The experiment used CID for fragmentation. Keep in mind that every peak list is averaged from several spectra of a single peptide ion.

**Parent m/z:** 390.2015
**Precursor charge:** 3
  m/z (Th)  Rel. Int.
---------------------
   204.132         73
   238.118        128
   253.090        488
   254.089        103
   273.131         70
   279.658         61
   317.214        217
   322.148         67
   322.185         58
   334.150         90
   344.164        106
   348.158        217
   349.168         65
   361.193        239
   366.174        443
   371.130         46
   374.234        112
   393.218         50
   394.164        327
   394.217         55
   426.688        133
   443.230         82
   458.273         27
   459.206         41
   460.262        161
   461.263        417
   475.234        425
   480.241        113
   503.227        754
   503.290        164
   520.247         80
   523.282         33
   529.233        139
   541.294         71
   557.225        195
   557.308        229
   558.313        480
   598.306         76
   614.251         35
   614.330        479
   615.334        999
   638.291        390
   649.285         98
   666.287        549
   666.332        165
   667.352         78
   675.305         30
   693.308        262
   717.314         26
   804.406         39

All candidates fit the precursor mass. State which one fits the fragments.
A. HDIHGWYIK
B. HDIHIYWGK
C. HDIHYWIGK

Answer: C (HDIHYWIGK).

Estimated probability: 99%
Peak labels:
204.132	y2
253.090	b2
254.089	b2 iso1
317.214	y3
348.158	b3-H2O
366.174	b3
426.688	b6 2+
475.234	a4
503.227	b4
503.290	y4
520.247	internal YWIG
529.233	internal DIHY
638.291	a5
666.287	b5